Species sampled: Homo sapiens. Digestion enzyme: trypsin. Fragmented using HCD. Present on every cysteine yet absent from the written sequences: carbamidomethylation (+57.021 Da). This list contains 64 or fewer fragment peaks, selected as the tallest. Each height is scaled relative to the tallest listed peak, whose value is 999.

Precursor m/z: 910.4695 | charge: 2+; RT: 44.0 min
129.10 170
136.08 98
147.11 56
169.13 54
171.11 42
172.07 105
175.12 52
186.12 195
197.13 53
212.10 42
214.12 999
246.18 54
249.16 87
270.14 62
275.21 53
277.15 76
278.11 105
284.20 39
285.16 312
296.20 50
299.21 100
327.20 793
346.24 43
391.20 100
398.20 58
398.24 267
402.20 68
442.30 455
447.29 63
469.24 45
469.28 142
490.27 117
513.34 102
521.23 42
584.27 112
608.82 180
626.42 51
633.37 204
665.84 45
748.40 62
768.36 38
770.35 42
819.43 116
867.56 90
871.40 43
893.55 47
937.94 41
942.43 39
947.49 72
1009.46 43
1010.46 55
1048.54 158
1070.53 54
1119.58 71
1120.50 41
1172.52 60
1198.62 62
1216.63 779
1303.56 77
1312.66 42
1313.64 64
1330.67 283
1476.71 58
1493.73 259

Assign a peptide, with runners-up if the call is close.
(carb)-AVIYNPATQADWTAKK, probability 99%

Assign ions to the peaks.
147.11  y1
275.21  y2
346.24  y3
447.29  y4
633.37  y5
748.40  y6
819.43  y7
947.49  y8
1048.54  y9
1119.58  y10
1216.63  y11
608.82  y11^2
1330.67  y12
665.84  y12^2
1493.73  y13
214.12  b2
327.20  b3
490.27  b4
129.10  y1-H2O
1198.62  y11-H2O
1312.66  y12-H2O
1313.64  y12-NH3
1476.71  y13-NH3
186.12  a2
299.21  a3
212.10  int NP
249.16  int IY-CO
270.14  int PAT
277.15  int IY
278.11  int YN
391.20  int IYN
398.20  int PATQ
469.24  int PATQA
584.27  int PATQAD
136.08  imm(Y)